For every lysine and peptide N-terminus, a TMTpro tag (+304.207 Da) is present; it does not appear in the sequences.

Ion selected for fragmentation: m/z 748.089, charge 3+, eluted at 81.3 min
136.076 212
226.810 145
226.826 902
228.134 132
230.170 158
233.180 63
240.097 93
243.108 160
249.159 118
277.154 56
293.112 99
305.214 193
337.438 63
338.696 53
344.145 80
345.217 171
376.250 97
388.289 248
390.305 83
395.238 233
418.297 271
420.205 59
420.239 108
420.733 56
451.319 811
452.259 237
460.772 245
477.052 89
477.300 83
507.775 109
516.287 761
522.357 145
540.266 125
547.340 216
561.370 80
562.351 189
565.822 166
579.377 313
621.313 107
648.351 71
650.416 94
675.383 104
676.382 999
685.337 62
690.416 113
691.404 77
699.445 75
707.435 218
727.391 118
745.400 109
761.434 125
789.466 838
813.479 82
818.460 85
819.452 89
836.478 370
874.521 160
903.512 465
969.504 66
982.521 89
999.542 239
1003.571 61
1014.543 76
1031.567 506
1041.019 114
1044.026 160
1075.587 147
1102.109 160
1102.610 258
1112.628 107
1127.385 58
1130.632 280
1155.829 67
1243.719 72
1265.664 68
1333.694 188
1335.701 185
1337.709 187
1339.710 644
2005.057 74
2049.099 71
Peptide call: LEELNQVLYEQQK, confident
Mods: only the fixed ones
Chemical formula: C88[13C]14H166N20[15N]4O31
Theoretical neutral mass: 2241.2502 Da
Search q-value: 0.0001
From protein: SlyX protein homolog (slyX, Q6ML81)
Taxon: Bdellovibrio bacteriovorus
Peaks accounted for: 451.319 (y1), 579.377 (y2), 707.435 (y3), 836.478 (y4), 999.542 (y5), 1112.628 (y6), 418.297 (b1), 547.340 (b2), 676.382 (b3), 789.466 (b4), 903.512 (b5), 1031.567 (b6), 1130.632 (b7), 1243.719 (b8), 561.370 (y2-H2O), 562.351 (y2-NH3), 690.416 (y3-NH3), 818.460 (y4-H2O), 819.452 (y4-NH3), 982.521 (y5-NH3), 1014.543 (b6-NH3), 390.305 (a1), 1003.571 (a6), 228.134 (internal-LN), 243.108 (internal-NQ), 249.159 (internal-LY-CO), 277.154 (internal-LY), 293.112 (internal-YE), 136.076 (immonium Y), 305.214 (cleaved tag)
Further peaks fit a co-eluting peptide: DEVILPYWR, 2+, precursor 747.92. Ions: 621.313 (y4), 648.351 (b3), 761.434 (b4), 874.521 (b5), 1075.587 (y8)

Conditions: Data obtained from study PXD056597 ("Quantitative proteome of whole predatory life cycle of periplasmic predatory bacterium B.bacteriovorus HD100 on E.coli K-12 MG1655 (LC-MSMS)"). The sample comes from Bdellovibrio bacteriovorus HD100. The sample: strain: HD100 and K-12 MG1655; material: cell pellet; genotype: wild type; medium: Ca/HEPES buffer. The protease here was trypsin. Instrument = Orbitrap Fusion Lumos.